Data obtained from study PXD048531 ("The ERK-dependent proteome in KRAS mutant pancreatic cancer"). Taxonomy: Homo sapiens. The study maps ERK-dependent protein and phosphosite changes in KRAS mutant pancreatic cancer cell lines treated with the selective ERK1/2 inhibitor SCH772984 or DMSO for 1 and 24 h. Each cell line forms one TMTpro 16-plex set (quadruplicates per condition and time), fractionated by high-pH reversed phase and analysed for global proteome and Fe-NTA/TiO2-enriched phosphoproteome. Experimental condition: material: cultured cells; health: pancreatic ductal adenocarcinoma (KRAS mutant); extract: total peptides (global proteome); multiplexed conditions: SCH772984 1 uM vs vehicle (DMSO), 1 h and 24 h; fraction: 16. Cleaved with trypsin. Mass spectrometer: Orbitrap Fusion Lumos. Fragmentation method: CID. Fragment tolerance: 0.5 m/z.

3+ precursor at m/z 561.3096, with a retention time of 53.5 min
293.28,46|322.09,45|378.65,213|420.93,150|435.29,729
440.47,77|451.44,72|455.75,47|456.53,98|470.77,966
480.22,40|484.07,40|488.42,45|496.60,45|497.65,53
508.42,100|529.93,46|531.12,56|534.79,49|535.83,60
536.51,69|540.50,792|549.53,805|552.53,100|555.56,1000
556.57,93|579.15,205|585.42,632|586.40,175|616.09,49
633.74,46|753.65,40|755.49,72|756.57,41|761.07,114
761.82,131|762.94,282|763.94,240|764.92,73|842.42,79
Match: (tmtpro)-ESM(ox)ATGSIPITVR (fairly confident, 90%)
Chemical formula: C65[13C]7H125N17[15N]2O24S
Precursor error: +1.7 ppm
Share of listed intensity explained: 46%
Bond coverage: 3 of 12
Source protein: DNA replication licensing factor MCM2 (MCM2, P49736)
Protein positions: 753-765
Order not fixed by the main ion series: E1-T5, G6-I8, I10-R13
Peak labels: {"y5^2": 293.28, "b5^2": 420.93, "y4": 488.42, "b8-18^2": 540.50, "b8^2": 549.53, "prec-18^3": 555.56, "y5": 585.42, "y5 isotope": 586.40, "y8": 842.42}